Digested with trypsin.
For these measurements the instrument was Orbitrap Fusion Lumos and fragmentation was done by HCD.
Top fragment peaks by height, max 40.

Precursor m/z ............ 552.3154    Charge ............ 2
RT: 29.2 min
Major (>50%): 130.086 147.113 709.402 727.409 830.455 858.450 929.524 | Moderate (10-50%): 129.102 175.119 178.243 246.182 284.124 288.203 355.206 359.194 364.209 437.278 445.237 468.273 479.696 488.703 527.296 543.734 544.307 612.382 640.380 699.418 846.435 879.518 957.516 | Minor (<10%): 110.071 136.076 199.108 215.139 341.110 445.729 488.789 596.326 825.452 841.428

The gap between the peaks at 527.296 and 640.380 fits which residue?
The difference is 113.084, which corresponds to leucine or isoleucine (L/I), residue mass 113.084.

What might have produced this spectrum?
{"RLEAGISMVK": 0.99}

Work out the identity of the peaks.
129.102	y1-H2O
130.086	y1-NH3
147.113	y1
246.182	y2
355.206	b7-H2O^2
364.209	b7^2
527.296	b5
612.382	a6
640.380	b6
699.418	a7
709.402	b7-H2O
727.409	b7
830.455	a8
841.428	b8-NH3
858.450	b8
929.524	y9-H2O
957.516	b9